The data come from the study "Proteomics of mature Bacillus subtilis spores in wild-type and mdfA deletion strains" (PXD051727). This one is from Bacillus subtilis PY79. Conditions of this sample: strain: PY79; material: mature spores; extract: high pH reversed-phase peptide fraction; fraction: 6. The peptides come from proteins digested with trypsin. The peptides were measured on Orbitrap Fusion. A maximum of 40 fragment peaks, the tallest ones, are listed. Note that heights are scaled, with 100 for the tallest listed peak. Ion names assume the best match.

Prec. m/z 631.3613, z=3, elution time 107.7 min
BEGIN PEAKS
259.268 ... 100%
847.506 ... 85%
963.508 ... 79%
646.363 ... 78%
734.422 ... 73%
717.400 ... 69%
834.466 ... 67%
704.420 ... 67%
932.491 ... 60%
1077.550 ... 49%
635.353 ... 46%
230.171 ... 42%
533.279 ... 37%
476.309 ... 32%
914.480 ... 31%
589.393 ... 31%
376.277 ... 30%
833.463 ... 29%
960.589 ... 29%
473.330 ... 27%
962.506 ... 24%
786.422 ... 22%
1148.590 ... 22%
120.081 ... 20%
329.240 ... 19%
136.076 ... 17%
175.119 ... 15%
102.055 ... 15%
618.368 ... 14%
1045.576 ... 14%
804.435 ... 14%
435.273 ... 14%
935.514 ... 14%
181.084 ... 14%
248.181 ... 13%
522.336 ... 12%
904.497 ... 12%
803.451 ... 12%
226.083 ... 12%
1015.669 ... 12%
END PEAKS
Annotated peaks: 102.055 [imm E] | 120.081 [imm F] | 175.119 [y1] | 230.171 [tag ion] | 435.273 [y3] | 533.279 [b3] | 618.368 [a4] | 635.353 [y5] | 646.363 [b4] | 717.400 [b5] | 734.422 [y6] | 786.422 [b6-H2O] | 804.435 [b6] | 847.506 [y7] | 904.497 [a7] | 914.480 [b7-H2O] | 932.491 [b7] | 960.589 [y8] | 1045.576 [b8]
Top candidate: [TMT6plex]-DTSLASQILVAELFR (high, 99%)
PTMs: a TMT 6/10/11-plex tag on the N-terminus | Elemental formula: C82[13C]4H143N20[15N]O26 | Calculated monoisotopic mass: 1891.0618 Da | Precursor mass error: +0.2 ppm | Bond coverage: 10 of 14 | Protein: L-cystine transport system permease protein TcyB (tcyB, P42200) | Protein positions: 172-186 | Neutral mass: 1891.062 Da